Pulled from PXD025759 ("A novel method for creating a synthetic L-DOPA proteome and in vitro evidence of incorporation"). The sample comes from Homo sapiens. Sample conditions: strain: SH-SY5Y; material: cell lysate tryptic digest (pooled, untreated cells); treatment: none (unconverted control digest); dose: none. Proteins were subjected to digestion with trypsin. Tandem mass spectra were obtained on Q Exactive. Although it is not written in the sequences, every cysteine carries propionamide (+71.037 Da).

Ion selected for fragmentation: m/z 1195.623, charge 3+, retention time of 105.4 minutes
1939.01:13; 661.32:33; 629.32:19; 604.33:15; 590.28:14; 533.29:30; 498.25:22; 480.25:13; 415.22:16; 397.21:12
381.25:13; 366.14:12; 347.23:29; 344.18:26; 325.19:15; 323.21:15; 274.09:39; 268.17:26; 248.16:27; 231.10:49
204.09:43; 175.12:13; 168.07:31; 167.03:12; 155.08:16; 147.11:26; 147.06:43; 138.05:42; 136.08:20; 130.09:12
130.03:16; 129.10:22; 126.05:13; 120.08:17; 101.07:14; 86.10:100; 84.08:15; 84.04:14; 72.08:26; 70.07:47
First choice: TELATYPGIIVSNICPGPVQSNIVENSLAGEVTK
Est. probability: 0.90
PTMs: only the fixed ones
Precursor neutral mass: 3583.847 Da
Matched peaks:
immonium P: 70.07
immonium V: 72.08
immonium E-H2O: 84.04
immonium K-NH3: 84.08
immonium L/I: 86.10
immonium Q: 101.07
y1-H2O: 129.10
y1-NH3: 130.09
immonium Y: 136.08
y1: 147.11
int(PG): 155.08
b2: 231.10
y2: 248.16
int(PGI): 268.17
int(PVQ): 325.19
b3: 344.18
y3: 347.23
int(PGII): 381.25
b4-H2O: 397.21
b4: 415.22
b5-H2O: 498.25
y5: 533.29
y6: 604.33
b6-H2O: 661.32
y19: 1939.01